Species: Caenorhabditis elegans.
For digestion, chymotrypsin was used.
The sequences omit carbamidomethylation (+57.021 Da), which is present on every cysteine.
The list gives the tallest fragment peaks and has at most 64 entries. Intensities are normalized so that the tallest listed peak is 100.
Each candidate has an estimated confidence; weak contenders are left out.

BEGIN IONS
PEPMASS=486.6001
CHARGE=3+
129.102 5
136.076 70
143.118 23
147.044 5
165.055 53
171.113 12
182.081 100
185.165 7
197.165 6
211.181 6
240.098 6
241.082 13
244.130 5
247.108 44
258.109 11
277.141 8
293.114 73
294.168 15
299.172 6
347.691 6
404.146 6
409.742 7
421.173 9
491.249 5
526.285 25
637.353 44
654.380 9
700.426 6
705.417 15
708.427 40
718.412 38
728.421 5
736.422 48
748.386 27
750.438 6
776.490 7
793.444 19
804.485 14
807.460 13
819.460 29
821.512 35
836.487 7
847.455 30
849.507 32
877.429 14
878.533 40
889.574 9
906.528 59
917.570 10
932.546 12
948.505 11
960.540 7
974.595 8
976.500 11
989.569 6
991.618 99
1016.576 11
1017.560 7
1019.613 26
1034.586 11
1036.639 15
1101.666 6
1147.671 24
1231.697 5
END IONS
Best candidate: HRAGSKVIGIQEY
Probability: 0.99
Next best: n/a
PTMs: none; Calculated monoisotopic mass: 1456.7787 Da; Mass error: -0.1 ppm; Explained intensity: 62%; Bond coverage: 8 of 12; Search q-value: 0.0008; Precursor neutral mass: 1456.778 Da
Fragment ions: Y immonium 136.076; internal IG-CO 143.118; internal IG 171.113; y1 182.081; internal QE-H2O 240.098; internal QE 258.109; b2-NH3 277.141; y2-H2O 293.114; b2 294.168; internal GIQ 299.172; y3-H2O 421.173; b5-H2O 491.249; b6 637.353; a7 708.427; b7-H2O 718.412; b7 736.422; a8 821.512; b8 849.507; a9 878.533; b9 906.528; a10 991.618; b10 1019.613; b11 1147.671